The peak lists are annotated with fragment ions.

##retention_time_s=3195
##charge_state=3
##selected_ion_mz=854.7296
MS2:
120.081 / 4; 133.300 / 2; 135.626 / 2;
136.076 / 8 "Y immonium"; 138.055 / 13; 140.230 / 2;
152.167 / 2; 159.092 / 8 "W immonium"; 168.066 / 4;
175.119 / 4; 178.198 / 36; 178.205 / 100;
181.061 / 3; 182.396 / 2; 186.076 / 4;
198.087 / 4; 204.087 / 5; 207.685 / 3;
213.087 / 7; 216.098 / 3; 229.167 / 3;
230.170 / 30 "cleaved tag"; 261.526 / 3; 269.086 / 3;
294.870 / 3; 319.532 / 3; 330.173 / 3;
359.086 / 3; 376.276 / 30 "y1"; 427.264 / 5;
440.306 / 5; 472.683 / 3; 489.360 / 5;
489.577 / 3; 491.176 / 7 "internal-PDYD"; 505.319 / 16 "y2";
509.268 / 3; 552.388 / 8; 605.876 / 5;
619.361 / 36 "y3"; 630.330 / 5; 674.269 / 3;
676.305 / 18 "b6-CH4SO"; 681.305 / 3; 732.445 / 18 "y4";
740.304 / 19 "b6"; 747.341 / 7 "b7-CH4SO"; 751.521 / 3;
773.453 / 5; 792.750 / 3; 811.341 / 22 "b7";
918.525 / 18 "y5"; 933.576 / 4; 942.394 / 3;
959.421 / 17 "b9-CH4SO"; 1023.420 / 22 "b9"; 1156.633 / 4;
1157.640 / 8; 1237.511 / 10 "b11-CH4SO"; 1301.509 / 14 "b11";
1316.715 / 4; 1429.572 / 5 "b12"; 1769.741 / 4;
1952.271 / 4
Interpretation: RYTM[Oxidation]GDAPDYDQSQWLNEK[TMT6plex], 99%
Precursor mass error: -1.0 ppm; Bonds covered: 10 of 18; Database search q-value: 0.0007; Protein match: Glutathione S-transferase Mu 7 (Gstm7, Q80W21); Measured neutral mass: 2561.167 Da

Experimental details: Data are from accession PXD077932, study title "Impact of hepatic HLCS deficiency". Species of origin: Mus musculus. Digestion protease: trypsin. Instrument: Orbitrap Fusion Lumos, HCD.